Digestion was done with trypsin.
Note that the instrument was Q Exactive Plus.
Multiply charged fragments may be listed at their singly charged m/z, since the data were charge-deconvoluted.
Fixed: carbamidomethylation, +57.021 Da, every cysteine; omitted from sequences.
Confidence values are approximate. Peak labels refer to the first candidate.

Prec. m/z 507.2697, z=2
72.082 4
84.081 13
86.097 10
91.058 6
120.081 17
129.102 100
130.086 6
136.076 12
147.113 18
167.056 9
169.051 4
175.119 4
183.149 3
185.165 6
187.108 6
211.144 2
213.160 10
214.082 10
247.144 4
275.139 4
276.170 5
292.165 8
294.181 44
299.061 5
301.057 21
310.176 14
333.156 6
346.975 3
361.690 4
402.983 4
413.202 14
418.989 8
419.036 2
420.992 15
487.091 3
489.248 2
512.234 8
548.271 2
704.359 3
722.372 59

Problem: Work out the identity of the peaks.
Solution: 147.113 = y1, 310.176 = y2, 512.234 = y4, 722.372 = y6, 361.690 = y6(2+), 292.165 = b2, 704.359 = b6, 129.102 = y1-H2O, 130.086 = y1-NH3, 275.139 = b2-NH3, 413.202 = int. PISD, 84.081 = immonium K-NH3, 86.097 = immonium L/I, 136.076 = immonium Y

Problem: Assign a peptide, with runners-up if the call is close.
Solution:
1. YKPISDYK	0.99